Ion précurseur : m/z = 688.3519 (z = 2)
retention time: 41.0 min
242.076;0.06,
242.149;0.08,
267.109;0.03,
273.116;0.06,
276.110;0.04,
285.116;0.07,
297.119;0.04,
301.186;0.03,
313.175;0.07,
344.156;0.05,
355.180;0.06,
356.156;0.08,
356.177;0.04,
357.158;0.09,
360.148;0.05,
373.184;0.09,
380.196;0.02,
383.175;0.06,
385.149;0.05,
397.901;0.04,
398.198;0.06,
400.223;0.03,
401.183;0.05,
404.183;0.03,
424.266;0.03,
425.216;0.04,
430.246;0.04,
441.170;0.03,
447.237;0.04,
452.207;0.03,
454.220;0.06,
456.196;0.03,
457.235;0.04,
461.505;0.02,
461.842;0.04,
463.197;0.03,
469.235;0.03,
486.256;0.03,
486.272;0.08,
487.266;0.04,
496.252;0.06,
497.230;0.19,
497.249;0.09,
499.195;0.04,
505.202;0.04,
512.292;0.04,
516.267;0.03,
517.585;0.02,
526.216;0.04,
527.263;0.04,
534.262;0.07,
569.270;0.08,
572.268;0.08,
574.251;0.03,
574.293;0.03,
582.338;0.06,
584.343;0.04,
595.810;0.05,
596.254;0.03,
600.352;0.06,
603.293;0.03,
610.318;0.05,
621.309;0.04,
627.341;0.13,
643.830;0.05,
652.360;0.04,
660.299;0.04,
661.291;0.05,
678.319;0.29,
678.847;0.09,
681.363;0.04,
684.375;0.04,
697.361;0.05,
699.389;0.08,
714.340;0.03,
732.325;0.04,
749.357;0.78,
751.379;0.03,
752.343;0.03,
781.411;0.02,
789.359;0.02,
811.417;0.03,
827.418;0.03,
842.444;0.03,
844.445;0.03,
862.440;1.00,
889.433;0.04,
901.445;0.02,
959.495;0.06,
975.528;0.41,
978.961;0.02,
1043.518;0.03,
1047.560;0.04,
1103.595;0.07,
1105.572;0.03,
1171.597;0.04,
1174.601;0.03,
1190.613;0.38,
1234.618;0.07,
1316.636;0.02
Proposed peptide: ANSGAIIAGSSWNK
Est. probability: 70%
Alternatives: ANSAGIIAGSSWNK (20%)
Fragment matches under the best match: {"242.149": "GAI internal", "273.116": "b3", "373.184": "a5", "383.175": "b5-H2O", "401.183": "b5", "447.237": "y3", "496.252": "b6-H2O", "497.230": "b6-NH3", "534.262": "y4", "595.810": "y12++", "603.293": "y5-H2O", "610.318": "b7-NH3", "621.309": "y5", "627.341": "b7", "643.830": "y13-H2O++", "660.299": "y6-H2O", "661.291": "y6-NH3", "678.319": "y6", "681.363": "b8-NH3", "732.325": "y7-NH3", "749.357": "y7", "842.444": "b10", "844.445": "y8-H2O", "862.440": "y8", "975.528": "y9", "1103.595": "y11", "1190.613": "y12"}

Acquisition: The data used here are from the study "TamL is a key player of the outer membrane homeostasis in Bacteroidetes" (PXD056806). In terms of species, the sample is from Flavobacterium johnsoniae. Conditions of this sample: medium: CYE medium. Enzymatic digestion was performed using trypsin. Instrument used: timsTOF Pro.